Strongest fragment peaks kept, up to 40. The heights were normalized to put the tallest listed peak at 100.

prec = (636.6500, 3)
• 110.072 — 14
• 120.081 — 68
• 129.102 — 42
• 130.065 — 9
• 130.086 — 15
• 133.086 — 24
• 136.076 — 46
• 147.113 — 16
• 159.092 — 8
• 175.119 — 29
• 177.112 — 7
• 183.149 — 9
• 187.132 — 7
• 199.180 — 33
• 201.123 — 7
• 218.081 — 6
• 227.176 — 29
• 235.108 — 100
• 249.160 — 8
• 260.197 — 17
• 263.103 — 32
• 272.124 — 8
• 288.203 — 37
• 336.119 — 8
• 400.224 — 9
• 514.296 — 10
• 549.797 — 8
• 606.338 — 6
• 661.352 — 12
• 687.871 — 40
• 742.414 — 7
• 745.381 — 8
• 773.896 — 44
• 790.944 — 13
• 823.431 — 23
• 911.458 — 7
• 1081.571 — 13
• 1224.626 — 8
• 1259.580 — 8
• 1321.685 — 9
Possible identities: {"N[Deamidated]FVGDYLGLEERPELR": "good"}
Formula: C85H130N22O28; Calculated monoisotopic mass: 1906.9425 Da; Error: -7.5 ppm; Share of listed intensity explained: 62%; Bonds covered: 10 of 15; Source protein: Unconventional myosin-If (MYO1F, O00160); Location: 738-753; Species: Homo sapiens; Measured neutral mass: 1906.928 Da; Order not shown by the fragments: N1-F2, G8-E10, E11-R12, P13-E14
Fragment annotation:
• 110.072 — 14 <none>
• 120.081 — 68 <F immonium>
• 129.102 — 42 <none>
• 130.065 — 9 <none>
• 130.086 — 15 <none>
• 133.086 — 24 <none>
• 136.076 — 46 <Y immonium>
• 147.113 — 16 <none>
• 159.092 — 8 <none>
• 175.119 — 29 <y1>
• 177.112 — 7 <none>
• 183.149 — 9 <none>
• 187.132 — 7 <none>
• 199.180 — 33 <none>
• 201.123 — 7 <none>
• 218.081 — 6 <none>
• 227.176 — 29 <none>
• 235.108 — 100 <a2>
• 249.160 — 8 <none>
• 260.197 — 17 <none>
• 263.103 — 32 <b2>
• 272.124 — 8 <int(VGD)>
• 288.203 — 37 <y2>
• 336.119 — 8 <int(GDY)>
• 400.224 — 9 <y6^2+>
• 514.296 — 10 <y4>
• 549.797 — 8 <y9^2+>
• 606.338 — 6 <y10^2+>
• 661.352 — 12 <none>
• 687.871 — 40 <y11^2+>
• 742.414 — 7 <none>
• 745.381 — 8 <y12^2+>
• 773.896 — 44 <y13^2+>
• 790.944 — 13 <none>
• 823.431 — 23 <y14^2+>
• 911.458 — 7 <y7-NH3>
• 1081.571 — 13 <y9-NH3>
• 1224.626 — 8 <none>
• 1259.580 — 8 <none>
• 1321.685 — 9 <none>

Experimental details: This one is from Homo sapiens. The sample: material: peripheral blood mononuclear cells; treatment: inflammatory stimulation; extract: cytoplasmic protein fraction; method: Q Exactive, shotgun LC-MS/MS. Proteins were digested with trypsin. Acquired with HCD fragmentation.